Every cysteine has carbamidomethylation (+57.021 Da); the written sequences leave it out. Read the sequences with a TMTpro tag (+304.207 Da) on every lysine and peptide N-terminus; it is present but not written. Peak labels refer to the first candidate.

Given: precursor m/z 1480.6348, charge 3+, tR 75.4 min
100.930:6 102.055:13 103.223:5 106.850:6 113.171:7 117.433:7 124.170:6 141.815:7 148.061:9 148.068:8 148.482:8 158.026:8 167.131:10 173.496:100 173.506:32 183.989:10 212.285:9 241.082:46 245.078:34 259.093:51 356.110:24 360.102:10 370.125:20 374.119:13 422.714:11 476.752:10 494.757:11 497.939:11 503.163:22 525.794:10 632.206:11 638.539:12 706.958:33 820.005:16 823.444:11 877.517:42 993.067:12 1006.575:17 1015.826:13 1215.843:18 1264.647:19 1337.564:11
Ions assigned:
148.061	y1
706.958	b4++
820.005	b6++
877.517	b7++
1264.647	b13++
259.093	y2-H2O
374.119	y3-H2O
503.163	y4-H2O
632.206	y5-H2O
360.102	internal EDD
102.055	imm. E
Suggested sequence: KKNEPEDEEEEEEEEEEEDDEEEEEDEE
Posterior probability: 60%
Also possible: nothing close
Measured neutral mass: 4438.883 Da

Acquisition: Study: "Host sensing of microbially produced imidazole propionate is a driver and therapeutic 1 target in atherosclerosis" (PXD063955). The sample comes from Mus musculus. Digestion of the proteins employed trypsin. The peptide ions were fragmented by HCD; the mass spectrometer was Orbitrap Fusion.